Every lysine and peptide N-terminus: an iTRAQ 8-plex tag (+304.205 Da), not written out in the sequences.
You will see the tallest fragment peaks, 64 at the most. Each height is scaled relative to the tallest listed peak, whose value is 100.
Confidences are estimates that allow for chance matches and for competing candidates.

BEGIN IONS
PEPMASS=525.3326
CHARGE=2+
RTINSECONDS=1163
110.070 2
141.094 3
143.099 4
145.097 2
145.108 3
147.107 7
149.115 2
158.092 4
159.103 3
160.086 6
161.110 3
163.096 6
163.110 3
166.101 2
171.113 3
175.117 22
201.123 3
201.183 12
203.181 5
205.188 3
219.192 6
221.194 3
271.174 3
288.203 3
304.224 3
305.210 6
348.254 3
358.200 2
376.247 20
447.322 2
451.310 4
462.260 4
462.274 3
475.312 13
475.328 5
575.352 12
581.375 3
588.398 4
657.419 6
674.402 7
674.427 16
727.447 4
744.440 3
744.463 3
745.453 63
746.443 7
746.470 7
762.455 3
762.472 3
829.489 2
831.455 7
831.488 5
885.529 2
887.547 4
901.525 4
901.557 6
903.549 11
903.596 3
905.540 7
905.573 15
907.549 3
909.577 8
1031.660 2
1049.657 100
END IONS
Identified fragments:
175.12	y1
288.20	y2
462.27	y4
575.35	y5
674.43	y6
376.25	b1
475.31	b2
588.40	b3
762.47	b5
158.09	y1-NH3
271.17	y2-NH3
657.42	b4-H2O
744.46	b5-H2O
348.25	a1
447.32	a2
1049.66	p
305.21	whole tag
Shortlist:
- AVLSSIR 0.98
Mass error: -3.9 ppm
Matched intensity: 45%
Backbone bonds with an ion: 5 of 6
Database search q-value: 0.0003
Stretches of unproven order: none

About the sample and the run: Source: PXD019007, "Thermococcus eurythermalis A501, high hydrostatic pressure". The sample derives from Thermococcus eurythermalis. Quantitative proteomics of the hyperthermophilic, piezophilic archaeon Thermococcus eurythermalis A501 under extreme stresses, here high hydrostatic pressure. Cells grown at 40 MPa (at 85°C and 95°C) were compared with the optimal condition (85°C, pH 7, 2.3% NaCl, 10 MPa), using quadruplicate cultures and 8-plex iTRAQ labelling. Sample details: strain: A501; material: cells; medium: Thermococcales rich medium; genome: CP008887-CP008888. The proteins had been digested by trypsin. MS/MS acquired on TripleTOF 5600.